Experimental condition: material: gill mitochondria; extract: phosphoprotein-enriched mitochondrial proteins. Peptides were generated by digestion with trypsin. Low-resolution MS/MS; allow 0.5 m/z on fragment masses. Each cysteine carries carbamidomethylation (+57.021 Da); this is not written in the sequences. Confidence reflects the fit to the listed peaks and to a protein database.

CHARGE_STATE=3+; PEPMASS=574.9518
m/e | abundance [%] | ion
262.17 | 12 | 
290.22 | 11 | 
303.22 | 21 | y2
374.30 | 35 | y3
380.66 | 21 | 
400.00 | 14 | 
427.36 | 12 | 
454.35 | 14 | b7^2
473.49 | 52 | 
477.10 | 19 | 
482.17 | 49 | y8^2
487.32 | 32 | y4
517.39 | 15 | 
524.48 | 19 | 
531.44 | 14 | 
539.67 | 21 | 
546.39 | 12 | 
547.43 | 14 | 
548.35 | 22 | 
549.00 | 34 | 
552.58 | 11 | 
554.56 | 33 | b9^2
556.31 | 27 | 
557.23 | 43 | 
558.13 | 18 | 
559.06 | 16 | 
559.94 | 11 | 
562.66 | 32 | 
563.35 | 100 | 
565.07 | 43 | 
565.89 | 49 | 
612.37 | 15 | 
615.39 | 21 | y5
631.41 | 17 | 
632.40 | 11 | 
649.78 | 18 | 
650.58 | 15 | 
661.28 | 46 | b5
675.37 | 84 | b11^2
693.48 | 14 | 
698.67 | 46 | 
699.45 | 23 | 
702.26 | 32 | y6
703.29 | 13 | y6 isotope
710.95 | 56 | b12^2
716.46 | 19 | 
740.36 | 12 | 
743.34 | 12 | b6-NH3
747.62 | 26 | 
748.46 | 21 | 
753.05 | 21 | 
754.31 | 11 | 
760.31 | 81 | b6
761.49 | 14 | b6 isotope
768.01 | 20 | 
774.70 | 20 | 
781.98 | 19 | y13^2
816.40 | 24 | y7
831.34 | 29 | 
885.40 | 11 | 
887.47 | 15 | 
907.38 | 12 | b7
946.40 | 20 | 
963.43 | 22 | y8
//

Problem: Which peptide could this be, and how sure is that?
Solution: {"CLCNLVFNSQLAQR": "near certain"}

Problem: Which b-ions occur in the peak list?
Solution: b5, b6, b7, b9, b11 and b12.

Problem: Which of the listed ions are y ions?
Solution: y2, y3, y4, y5, y6, y7, y8 and y13.

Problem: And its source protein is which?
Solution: Synembryn-A (A0A8W8NNR9), residues 124 to 137.

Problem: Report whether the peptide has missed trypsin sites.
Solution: Missed cleavages: none.